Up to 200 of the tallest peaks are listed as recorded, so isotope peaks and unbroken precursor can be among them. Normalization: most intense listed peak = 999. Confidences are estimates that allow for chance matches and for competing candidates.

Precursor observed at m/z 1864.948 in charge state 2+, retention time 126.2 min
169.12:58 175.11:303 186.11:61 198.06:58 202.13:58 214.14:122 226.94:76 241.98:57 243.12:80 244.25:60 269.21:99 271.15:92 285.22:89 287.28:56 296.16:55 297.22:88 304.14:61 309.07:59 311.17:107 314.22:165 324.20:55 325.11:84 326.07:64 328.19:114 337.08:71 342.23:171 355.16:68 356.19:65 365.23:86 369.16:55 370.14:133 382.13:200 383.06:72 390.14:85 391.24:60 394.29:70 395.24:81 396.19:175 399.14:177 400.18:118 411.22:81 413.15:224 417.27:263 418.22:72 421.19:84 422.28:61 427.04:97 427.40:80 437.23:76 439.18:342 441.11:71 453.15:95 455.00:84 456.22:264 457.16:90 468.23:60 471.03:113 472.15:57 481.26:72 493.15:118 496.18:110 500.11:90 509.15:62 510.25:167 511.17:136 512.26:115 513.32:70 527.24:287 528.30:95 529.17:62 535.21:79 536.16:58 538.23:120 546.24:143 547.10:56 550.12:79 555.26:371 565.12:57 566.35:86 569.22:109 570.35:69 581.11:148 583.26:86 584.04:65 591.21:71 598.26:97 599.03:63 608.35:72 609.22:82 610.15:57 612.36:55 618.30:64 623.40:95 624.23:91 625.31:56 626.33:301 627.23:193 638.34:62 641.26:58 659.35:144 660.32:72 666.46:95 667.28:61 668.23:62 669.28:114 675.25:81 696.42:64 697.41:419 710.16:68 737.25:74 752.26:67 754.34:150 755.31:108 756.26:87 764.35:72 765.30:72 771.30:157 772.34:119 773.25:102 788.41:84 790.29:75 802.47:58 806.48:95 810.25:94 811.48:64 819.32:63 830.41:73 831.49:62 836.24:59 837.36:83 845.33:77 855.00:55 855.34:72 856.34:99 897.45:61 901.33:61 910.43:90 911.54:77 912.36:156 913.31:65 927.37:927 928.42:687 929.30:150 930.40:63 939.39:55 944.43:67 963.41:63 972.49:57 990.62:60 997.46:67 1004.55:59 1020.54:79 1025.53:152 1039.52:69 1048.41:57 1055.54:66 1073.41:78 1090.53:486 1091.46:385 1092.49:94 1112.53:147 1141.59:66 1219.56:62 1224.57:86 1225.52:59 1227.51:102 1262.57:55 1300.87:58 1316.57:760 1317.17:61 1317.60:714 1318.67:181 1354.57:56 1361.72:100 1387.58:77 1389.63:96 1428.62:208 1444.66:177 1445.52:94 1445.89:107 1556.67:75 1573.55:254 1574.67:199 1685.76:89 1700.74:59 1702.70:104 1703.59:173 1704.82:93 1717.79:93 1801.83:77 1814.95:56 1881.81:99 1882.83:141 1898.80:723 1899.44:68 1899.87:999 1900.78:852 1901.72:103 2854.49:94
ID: KGGVNVAAGTGISNYINTIPVEEQPEYPGNLELER
Confidence: secure, 99%
Modified residues: none; Chemical formula: C163H258N44O56; Monoisotopic mass: 3727.8693 Da; Share of listed intensity explained: 43%; Bond coverage: 28 of 34; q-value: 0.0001
Matched peaks:
y1: 175.11
y2: 304.14
y3: 417.27
y4: 546.24
y5: 659.35
y7: 830.41
y8: 927.37
y9: 1090.53
y10: 1219.56
y11: 1316.57
y12: 1444.66
y14: 1702.70
y15: 1801.83
y16: 1898.80
b2: 186.11
b3: 243.12
b4: 342.23
b5: 456.22
b6: 555.26
b7: 626.33
b8: 697.41
b9: 754.34
b10: 855.34
b11: 912.36
b12: 1025.53
b13: 1112.53
b15: 1389.63
b18: 1717.79
y3-H2O: 399.14
y5-H2O: 641.26
y8-NH3: 910.43
y9-NH3: 1073.41
y13-NH3: 1556.67
y14-NH3: 1685.76
y16-NH3: 1881.81
b2-NH3: 169.12
b4-H2O: 324.20
b4-NH3: 325.11
b5-NH3: 439.18
b6-NH3: 538.23
b7-H2O: 608.35
b7-NH3: 609.22
b9-NH3: 737.25
b10-H2O: 837.36
b18-NH3: 1700.74
a4: 314.22
a6: 527.24
a7: 598.26
a8: 669.28
a15: 1361.72
y3 13C: 418.22
b5 13C: 457.16
y4 13C: 547.10
y5 13C: 660.32
b11 13C: 913.31
y8 13C: 928.42
y9 13C: 1091.46
y12 13C: 1445.52
y16-NH3 13C: 1882.83

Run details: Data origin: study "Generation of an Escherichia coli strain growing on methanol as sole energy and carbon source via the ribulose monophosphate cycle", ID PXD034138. The sample is from Escherichia coli. enzyme=trypsin. Data were collected on Orbitrap Fusion Lumos. The fragment scans are low resolution (about ±0.5 m/z).